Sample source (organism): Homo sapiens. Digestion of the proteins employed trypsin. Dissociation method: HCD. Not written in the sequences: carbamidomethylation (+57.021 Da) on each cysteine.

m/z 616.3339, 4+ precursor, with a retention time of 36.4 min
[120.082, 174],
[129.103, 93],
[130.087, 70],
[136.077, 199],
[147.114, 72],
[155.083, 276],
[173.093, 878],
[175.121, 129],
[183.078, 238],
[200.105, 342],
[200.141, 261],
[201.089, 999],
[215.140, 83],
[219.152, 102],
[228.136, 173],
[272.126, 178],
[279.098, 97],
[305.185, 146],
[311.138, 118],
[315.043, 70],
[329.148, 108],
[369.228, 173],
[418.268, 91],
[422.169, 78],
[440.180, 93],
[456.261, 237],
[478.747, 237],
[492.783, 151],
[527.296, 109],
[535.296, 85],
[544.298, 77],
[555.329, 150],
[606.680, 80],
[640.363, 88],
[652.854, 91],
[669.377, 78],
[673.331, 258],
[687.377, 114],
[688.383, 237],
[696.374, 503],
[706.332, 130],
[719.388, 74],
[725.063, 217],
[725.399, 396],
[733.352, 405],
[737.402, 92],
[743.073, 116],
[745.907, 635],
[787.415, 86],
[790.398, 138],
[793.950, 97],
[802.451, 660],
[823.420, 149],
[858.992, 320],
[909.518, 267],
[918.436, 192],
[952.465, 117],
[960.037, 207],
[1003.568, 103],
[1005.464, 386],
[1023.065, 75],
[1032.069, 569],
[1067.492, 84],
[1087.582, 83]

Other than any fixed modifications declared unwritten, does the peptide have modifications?
No, nothing to report.

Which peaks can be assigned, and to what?
147.11 -> y1, 305.19 -> y3, 418.27 -> y4, 555.33 -> y5, 652.85 -> y11^2, 696.37 -> y12^2, 745.91 -> y13^2, 802.45 -> y14^2, 858.99 -> y15^2, 909.52 -> y16^2, 606.68 -> y16^3, 960.04 -> y17^2, 640.36 -> y17^3, 1003.57 -> y18^2, 669.38 -> y18^3, 1032.07 -> y19^2, 688.38 -> y19^3, 201.09 -> b2, 272.13 -> b3, 129.10 -> y1-18, 130.09 -> y1-17, 200.14 -> y2-18, 737.40 -> y13-17^2, 1023.07 -> y19-18^2, 1087.58 -> y20-17^2, 183.08 -> b2-18, 440.18 -> b5-17, 173.09 -> a2, 200.11 -> int AQ, 215.14 -> int TL, 311.14 -> int EAQ-18, 329.15 -> int EAQ, 136.08 -> imm Y

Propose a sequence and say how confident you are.
AEAQGSTTLLVSYRHGHVHLSAK (confidence 99%)

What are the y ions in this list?
y1, y3, y4, y5, y11, y12, y13, y14, y15, y16, y17, y18 and y19.

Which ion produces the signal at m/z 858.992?
m/z 858.992 is due to y15^2, that is, the last 15 residues (LLVSYRHGHVHLSAK), charge 2+.

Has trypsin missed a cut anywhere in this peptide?
1, located after R14.

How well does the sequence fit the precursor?
The mass error is +9.7 ppm, as the calculated m/z is 616.3279.